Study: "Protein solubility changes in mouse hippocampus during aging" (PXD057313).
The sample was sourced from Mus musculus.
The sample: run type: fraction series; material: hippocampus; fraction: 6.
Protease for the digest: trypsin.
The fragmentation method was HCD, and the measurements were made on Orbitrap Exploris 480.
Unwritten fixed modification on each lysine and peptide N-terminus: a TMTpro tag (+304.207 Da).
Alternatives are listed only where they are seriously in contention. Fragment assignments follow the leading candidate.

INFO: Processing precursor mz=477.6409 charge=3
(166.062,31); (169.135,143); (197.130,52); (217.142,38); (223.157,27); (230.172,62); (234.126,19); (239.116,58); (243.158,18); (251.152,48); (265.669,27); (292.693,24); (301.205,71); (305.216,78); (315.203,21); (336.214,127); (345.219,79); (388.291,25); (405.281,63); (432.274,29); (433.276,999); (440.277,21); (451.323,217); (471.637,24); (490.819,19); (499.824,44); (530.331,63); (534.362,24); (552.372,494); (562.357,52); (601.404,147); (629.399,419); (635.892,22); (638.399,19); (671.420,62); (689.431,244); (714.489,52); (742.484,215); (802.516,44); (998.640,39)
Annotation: y1 +K at 451.323 | y2 +T at 552.372 | y3 +H at 689.431 | y3(2+) at 345.219 | y4 +I at 802.516 | y6 +PV at 998.640 | y6(2+) at 499.824 | b1 +Q at 433.276 | b2 +P at 530.331 | b3 +V at 629.399 | b4 +I at 742.484 | b5(2+) +H at 440.277 | y2-H2O at 534.362 | y3-H2O at 671.420 | y3-H2O(2+) at 336.214 | y6-H2O(2+) at 490.819 | a1 at 405.281 | a3 at 601.404 | a4 at 714.489 | parent-H2O(3+) at 471.637 | int. PV-CO at 169.135 | int. PV at 197.130 | int. IH-CO at 223.157 | int. HT at 239.116 | int. IH at 251.152 | tag ion at 305.216
Ranked matches:
1. QPVIHTK - very strong
Modifications: only the fixed ones | Calculated mass: 1429.8902 Da | Precursor error: +7.4 ppm | Matched intensity: 89% | Backbone bonds with an ion: 6 of 6 | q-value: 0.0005 | Species: Mus musculus | Order taken from the database: none